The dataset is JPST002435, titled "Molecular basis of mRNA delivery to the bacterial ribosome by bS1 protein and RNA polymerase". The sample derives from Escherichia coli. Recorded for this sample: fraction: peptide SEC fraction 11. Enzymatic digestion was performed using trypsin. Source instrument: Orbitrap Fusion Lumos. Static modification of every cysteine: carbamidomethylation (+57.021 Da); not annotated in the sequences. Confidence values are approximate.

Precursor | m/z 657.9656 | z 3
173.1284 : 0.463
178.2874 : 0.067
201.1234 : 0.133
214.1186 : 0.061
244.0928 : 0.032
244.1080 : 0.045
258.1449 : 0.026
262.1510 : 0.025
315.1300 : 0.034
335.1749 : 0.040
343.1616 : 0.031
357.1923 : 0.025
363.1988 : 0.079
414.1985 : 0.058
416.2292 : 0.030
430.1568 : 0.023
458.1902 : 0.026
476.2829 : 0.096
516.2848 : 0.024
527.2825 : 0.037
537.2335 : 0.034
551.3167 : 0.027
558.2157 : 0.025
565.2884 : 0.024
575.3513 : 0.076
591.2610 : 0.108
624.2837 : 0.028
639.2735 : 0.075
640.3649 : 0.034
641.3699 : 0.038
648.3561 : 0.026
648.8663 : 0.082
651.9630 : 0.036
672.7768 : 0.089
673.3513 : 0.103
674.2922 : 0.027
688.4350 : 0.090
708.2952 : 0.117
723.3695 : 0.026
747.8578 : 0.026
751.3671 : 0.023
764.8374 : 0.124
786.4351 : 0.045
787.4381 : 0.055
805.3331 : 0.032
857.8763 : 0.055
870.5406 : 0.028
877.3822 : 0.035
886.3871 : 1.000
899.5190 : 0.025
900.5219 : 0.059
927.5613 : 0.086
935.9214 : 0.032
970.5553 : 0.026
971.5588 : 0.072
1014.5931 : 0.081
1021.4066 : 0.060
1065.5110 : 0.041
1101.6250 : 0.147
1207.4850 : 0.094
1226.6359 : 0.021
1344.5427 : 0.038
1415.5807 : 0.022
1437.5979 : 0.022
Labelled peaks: 173.1284 a2, 201.1234 b2, 244.1080 internal-GW, 258.1449 b3, 335.1749 y3, 357.1923 internal-GWI, 537.2335 y5, 591.2610 y15^3, 624.2837 y16^3, 651.9630 parent-18^3, 672.7768 y11^2, 674.2922 y6, 708.2952 y12^2, 764.8374 y13^2, 805.3331 y7, 857.8763 y14^2, 877.3822 y15-18^2, 886.3871 y15^2, 935.9214 y16^2, 1021.4066 y9, 1207.4850 y10, 1344.5427 y11, 1415.5807 y12
Candidate sequences:
- TVGWIAHWSEMHSDGMK, 0.99
Theoretical neutral mass: 1970.8767 Da
Mass error: -0.9 ppm
Intensity explained: 57%
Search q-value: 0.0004
Observed mass: 1970.875 Da
Order not shown by the fragments: S9-E10, S13-D14, G15-K17